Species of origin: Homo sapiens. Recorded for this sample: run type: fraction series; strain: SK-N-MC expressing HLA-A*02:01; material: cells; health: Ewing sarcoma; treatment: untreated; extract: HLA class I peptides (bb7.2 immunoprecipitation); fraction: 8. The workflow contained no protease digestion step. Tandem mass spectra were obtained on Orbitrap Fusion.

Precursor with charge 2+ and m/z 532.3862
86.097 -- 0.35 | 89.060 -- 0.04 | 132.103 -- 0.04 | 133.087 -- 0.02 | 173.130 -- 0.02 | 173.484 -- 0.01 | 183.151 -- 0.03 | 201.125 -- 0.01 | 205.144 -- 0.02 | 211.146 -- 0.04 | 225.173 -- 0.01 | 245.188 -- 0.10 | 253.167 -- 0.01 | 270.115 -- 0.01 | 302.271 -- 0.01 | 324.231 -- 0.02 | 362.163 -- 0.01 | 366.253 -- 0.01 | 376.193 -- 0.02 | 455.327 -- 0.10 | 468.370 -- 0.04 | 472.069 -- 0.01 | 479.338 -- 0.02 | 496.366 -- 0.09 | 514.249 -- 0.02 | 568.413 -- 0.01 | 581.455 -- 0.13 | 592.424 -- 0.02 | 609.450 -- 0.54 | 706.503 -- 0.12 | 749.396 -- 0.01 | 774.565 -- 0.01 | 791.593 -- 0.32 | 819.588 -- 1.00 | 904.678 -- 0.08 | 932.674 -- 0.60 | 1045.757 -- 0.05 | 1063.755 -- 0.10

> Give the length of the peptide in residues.
The peptide has 9 residues.

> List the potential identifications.
1. RLLLLPLLL, confident, 98%

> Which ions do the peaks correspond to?
132.10 -> y1, 245.19 -> y2, 455.33 -> y4, 568.41 -> y5, 496.37 -> b4, 609.45 -> b5, 706.50 -> b6, 819.59 -> b7, 932.67 -> b8, 253.17 -> b2-NH3, 366.25 -> b3-NH3, 479.34 -> b4-NH3, 592.42 -> b5-NH3, 468.37 -> a4, 581.46 -> a5, 791.59 -> a7, 904.68 -> a8, 183.15 -> internal LP-CO, 211.15 -> internal LP, 324.23 -> internal LLP, 86.10 -> immonium L/I